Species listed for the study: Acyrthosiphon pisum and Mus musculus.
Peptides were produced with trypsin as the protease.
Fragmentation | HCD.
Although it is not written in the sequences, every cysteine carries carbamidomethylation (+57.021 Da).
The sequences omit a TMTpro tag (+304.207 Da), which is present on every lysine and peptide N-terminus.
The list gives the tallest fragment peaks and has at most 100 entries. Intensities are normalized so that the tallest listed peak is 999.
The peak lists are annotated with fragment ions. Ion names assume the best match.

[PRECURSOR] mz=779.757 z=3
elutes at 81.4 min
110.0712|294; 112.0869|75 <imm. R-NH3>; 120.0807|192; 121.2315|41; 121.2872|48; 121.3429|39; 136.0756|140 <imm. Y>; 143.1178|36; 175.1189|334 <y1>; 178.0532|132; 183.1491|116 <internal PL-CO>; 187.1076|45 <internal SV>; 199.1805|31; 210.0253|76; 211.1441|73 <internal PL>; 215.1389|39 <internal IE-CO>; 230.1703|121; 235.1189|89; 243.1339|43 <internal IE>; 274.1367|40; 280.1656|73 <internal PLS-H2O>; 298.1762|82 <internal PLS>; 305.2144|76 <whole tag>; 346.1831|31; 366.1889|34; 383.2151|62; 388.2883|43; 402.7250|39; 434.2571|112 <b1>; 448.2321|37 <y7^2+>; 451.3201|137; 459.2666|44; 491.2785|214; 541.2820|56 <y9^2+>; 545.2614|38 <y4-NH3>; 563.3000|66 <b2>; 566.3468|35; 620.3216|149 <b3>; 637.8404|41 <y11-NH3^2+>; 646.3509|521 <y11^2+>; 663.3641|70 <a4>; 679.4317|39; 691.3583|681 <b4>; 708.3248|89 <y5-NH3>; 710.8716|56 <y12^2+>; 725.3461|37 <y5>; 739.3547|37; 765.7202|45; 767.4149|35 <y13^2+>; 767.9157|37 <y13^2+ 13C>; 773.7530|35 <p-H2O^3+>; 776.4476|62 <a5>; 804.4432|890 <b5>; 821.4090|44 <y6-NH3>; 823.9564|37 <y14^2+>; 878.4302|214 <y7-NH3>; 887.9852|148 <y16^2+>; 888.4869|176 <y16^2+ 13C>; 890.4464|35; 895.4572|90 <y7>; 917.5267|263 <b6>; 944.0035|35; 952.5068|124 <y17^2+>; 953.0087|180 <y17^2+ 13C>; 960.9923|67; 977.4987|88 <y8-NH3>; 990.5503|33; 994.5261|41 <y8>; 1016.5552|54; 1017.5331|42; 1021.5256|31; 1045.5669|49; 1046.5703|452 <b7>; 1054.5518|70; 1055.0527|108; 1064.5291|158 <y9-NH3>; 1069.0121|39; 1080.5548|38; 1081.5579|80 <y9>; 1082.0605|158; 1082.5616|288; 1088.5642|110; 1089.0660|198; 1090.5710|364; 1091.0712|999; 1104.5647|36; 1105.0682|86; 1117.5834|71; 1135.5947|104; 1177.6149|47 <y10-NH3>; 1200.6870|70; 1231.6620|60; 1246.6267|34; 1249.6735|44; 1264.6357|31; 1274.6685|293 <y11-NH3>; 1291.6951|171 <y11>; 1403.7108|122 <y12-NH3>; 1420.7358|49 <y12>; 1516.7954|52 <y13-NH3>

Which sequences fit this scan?
EEGALIEPLSVGIYACRR
Conf.: confident

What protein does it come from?
Sorbitol dehydrogenase (Sord, Q64442, Mus musculus), residues 150 to 167.

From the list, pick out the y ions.
y1, y5, y7, y8, y9, y11, y12, y13, y14, y16 and y17.

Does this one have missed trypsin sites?
The count is 1, after R17.